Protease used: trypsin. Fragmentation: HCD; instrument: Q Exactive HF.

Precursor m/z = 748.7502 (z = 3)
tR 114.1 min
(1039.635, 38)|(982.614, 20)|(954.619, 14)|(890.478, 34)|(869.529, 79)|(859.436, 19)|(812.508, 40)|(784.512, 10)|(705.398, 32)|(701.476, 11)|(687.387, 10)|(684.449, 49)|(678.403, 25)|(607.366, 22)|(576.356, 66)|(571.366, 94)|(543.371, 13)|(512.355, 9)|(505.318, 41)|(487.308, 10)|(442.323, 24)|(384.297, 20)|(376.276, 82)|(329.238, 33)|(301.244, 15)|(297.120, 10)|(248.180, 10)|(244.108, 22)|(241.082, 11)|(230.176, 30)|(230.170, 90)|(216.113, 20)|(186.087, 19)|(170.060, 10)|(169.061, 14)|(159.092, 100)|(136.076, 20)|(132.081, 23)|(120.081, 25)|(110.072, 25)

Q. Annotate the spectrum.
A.
m/z 376.276: y1
m/z 505.318: y2
m/z 576.356: y3
m/z 705.398: y4
m/z 890.478: y6
m/z 329.238: b1
m/z 442.323: b2
m/z 571.366: b3
m/z 684.449: b4
m/z 812.508: b5
m/z 869.529: b6
m/z 982.614: b7
m/z 1039.635: b8
m/z 487.308: y2-H2O
m/z 687.387: y4-H2O
m/z 301.244: a1
m/z 543.371: a3
m/z 784.512: a5
m/z 954.619: a7
m/z 186.087: internal QG
m/z 216.113: internal GW-CO
m/z 244.108: internal GW
m/z 159.092: immonium W
m/z 230.170: cleaved tag

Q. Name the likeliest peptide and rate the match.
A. [TMT6plex]-VLELQGLGWEGQEAEK[TMT6plex]
ID confidence: secure

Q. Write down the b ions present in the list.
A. b1, b2, b3, b4, b5, b6, b7 and b8.

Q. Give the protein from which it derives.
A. F-box/LRR-repeat protein 12 (FBXL12, Q9NXK8), residues 286 to 301.